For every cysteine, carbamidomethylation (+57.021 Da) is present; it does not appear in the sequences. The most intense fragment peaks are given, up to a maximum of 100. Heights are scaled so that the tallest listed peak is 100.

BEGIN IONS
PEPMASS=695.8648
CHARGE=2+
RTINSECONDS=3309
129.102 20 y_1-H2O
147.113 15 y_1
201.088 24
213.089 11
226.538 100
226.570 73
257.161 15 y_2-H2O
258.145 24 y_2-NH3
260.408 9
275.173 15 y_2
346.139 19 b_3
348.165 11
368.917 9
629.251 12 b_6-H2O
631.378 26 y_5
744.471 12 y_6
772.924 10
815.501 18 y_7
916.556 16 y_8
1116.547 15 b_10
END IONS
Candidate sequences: {"(pyro)-QYAETALKLDQK": "very high"}
Elemental formula: C62H99N15O21 | Calculated monoisotopic mass: 1389.7140 Da | Matched intensity: 46% | Backbone bonds with an ion: 7 of 11 | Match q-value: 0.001 | Order taken from the database: Q1-A3, K8-D10

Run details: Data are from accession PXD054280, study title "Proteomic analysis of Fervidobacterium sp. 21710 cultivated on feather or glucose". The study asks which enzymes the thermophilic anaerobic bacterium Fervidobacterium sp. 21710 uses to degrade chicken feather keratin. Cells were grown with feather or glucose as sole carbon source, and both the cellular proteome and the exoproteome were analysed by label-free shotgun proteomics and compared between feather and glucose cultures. Experimental condition: organism: Fervidobacterium sp; strain: DSM 21710; genome: CP126500. Protein cleavage by trypsin. The peptides were measured on Orbitrap Exploris 480.